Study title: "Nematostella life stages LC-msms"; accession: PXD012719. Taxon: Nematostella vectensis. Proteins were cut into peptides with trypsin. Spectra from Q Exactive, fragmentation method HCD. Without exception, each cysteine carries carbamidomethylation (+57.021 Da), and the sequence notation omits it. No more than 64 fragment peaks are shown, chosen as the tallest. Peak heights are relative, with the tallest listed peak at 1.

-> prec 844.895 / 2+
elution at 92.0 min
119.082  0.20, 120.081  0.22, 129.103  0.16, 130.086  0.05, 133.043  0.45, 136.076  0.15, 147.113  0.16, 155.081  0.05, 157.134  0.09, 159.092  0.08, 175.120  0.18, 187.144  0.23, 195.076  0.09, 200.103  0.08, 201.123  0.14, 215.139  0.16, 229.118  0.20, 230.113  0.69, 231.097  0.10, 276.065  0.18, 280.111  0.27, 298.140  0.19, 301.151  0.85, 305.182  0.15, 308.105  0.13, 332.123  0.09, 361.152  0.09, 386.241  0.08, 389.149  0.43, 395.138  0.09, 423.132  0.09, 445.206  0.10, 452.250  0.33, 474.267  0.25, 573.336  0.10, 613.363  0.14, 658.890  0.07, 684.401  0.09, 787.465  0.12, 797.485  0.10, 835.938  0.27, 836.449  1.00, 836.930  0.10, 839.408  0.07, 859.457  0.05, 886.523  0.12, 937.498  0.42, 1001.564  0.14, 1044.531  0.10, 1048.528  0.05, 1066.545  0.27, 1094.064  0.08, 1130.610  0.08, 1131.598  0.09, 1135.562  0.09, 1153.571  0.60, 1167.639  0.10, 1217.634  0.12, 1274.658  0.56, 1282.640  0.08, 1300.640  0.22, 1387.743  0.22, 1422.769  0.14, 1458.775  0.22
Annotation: 147.11: y_1 +K | 305.18: y_3 +GT | 452.25: y_4 +F | 836.45: y_8 | 937.50: y_9 +T | 1066.55: y_10 +E | 1153.57: y_11 +S | 1300.64: y_12 +F | 229.12: b_2 +ID | 389.15: b_3 +C | 129.10: y_1-H2O | 130.09: y_1-NH3 | 1048.53: y_10-H2O | 1135.56: y_11-H2O | 1282.64: y_12-H2O | 201.12: a_2 | 361.15: a_3 | 395.14: internal-CFS | 423.13: internal-DCF | 120.08: Imm-F | 133.04: Imm-C(cam)
Suggested sequence: IDCFSETPTSVFGTK - 99%
PTMs: only the fixed ones; Elemental formula: C74H113N17O26S; Calculated monoisotopic mass: 1687.7763 Da; Matched intensity: 42%; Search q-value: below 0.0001; Protein: Nucleolar protein 56 (NEMVEDRAFT_v1g170437, A7SGM6); Measured neutral mass: 1687.775 Da